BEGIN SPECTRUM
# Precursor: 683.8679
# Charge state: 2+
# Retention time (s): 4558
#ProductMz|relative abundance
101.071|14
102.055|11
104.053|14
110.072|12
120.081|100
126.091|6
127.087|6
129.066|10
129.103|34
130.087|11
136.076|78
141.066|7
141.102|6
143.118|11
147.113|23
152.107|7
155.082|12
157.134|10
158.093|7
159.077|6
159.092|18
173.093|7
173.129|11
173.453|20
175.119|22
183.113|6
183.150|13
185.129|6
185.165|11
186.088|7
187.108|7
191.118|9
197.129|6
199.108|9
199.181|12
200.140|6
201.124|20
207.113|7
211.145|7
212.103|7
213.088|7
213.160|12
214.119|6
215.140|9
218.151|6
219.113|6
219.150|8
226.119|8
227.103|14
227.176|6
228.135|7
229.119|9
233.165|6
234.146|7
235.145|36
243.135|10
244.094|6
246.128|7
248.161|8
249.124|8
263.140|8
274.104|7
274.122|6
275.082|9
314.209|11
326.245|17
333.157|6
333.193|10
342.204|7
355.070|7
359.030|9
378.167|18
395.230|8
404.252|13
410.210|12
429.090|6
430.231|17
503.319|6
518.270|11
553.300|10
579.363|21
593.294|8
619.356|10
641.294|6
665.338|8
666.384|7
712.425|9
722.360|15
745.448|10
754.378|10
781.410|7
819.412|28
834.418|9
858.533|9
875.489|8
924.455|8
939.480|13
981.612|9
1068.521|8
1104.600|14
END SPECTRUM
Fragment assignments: 147.113 [y1], 234.146 [y2], 404.252 [y4], 503.319 [y5], 745.448 [y7], 858.533 [y8], 1104.600 [y10], 263.140 [b2], 378.167 [b3], 129.103 [y1-18], 130.087 [y1-17], 235.145 [a2], 342.204 [internal-ELV], 102.055 [Imm-E], 104.053 [Imm-M], 136.076 [Imm-Y]
Peptide matches:
1. VYDMLELVGLSK, very high
Chemical formula: C62H103N13O19S | Precursor error: -0.1 ppm | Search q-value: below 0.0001 | Measured neutral mass: 1365.721 Da

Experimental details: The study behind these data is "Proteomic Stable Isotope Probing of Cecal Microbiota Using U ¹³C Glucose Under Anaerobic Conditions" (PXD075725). Experimental condition: organism: mouse cecal microbiota; treatment: 100% U-13C glucose labelling; medium: deoxygenated M9 medium with 0.3 g/L sodium thioglycolate; setting: anaerobic incubation. For digestion, trypsin was used. The peptide ions were fragmented by HCD; the mass spectrometer was Orbitrap Fusion Lumos.